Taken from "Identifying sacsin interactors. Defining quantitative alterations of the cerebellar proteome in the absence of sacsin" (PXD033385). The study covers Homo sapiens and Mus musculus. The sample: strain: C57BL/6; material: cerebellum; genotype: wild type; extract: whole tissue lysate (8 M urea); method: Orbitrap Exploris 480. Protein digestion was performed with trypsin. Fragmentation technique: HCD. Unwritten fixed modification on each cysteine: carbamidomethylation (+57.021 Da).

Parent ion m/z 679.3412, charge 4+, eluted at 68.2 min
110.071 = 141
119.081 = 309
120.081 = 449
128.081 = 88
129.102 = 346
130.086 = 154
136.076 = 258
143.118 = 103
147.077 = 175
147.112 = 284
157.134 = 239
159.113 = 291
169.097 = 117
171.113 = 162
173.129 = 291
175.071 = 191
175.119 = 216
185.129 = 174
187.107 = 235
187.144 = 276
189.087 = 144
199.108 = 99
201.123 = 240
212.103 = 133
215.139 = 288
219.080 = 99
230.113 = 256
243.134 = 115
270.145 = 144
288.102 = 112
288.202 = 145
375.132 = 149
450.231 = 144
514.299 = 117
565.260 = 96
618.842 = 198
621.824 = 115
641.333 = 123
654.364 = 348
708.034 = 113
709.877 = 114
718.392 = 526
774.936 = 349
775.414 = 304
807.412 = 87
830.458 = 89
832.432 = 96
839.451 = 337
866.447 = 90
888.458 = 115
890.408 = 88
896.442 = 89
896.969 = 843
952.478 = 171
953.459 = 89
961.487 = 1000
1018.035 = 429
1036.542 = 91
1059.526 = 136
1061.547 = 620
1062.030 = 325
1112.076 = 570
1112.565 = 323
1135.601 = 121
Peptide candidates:
* SSMSVTSLEDELQASIQRTHPEIR, probability 99%
Mods: none; Calculated monoisotopic mass: 2713.3341 Da; Mass error: +0.6 ppm; Intensity explained: 61%; Bond coverage: 14 of 23; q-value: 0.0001; Protein: Sideroflexin-1 (Sfxn1, Q99JR1); Protein positions: 291-314; Neutral mass: 2713.336 Da; Order taken from the database: M3-V5, S15-H20, P21-E22
Peak annotations: 175.12 y1 | 288.20 y2 | 514.30 y4 | 618.84 y10^2 | 654.36 y11^2 | 718.39 y12^2 | 774.94 y13^2 | 839.45 y14^2 | 896.97 y15^2 | 961.49 y16^2 | 641.33 y16^3 | 1018.04 y17^2 | 1061.55 y18^2 | 708.03 y18^3 | 1112.08 y19^2 | 175.07 b2 | 709.88 y12-17^2 | 830.46 y14-18^2 | 888.46 y15-17^2 | 952.48 y16-18^2 | 288.10 b3-18 | 375.13 b4-18 | 147.08 a2 | 159.11 int. SV-28 | 169.10 int. SV-18 | 173.13 int. VT-28 | 187.11 int. SV | 189.09 int. TS | 201.12 int. VT | 215.14 int. LE-28 | 219.08 int. SM | 243.13 int. LE | 110.07 imm(H)